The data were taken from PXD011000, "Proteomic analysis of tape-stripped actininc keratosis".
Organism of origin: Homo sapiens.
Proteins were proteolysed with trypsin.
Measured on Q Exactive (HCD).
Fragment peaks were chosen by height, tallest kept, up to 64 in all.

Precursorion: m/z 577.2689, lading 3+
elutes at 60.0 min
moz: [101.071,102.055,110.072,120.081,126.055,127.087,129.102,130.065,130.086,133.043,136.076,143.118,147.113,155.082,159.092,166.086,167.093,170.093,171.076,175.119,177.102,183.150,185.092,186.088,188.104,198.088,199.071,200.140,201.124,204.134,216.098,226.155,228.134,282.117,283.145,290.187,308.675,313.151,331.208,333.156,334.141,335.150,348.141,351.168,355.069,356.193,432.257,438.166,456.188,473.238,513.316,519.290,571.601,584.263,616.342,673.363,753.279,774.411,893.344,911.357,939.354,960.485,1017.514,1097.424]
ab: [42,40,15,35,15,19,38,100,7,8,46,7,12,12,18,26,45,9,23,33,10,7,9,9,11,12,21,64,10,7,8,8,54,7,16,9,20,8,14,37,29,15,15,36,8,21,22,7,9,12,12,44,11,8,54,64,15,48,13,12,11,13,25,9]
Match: QSESSH[Carbamidomethyl]GWTGPSTGVR
Match confidence: 0.55
Not ruled out: QSE[Carbamidomethyl]SSHGWTGPSTGVR, 0.15; something else, 0.30
Localization is not certain.
Neutral mass: 1728.785 Da
What each peak is, taking the likeliest candidate:
| m/z | ion |
|---|---|
| 101.071 | a_1 |
| 102.055 | imm. E |
| 110.072 | imm. H |
| 159.092 | imm. W |
| 175.119 | y_1 |
| 188.104 | a_2 |
| 198.088 | b_2-18 |
| 199.071 | b_2-17 |
| 216.098 | b_2 |
| 308.675 | y_6(2+) |
| 331.208 | y_3 |
| 348.141 | b_6-18(2+) |
| 432.257 | y_4 |
| 519.290 | y_5 |
| 616.342 | y_6 |
| 673.363 | y_7 |
| 753.279 | b_7-17 |
| 774.411 | y_8 |
| 939.354 | b_8-17 |
| 960.485 | y_9 |
| 1017.514 | y_10 |
| 1097.424 | b_10-17 |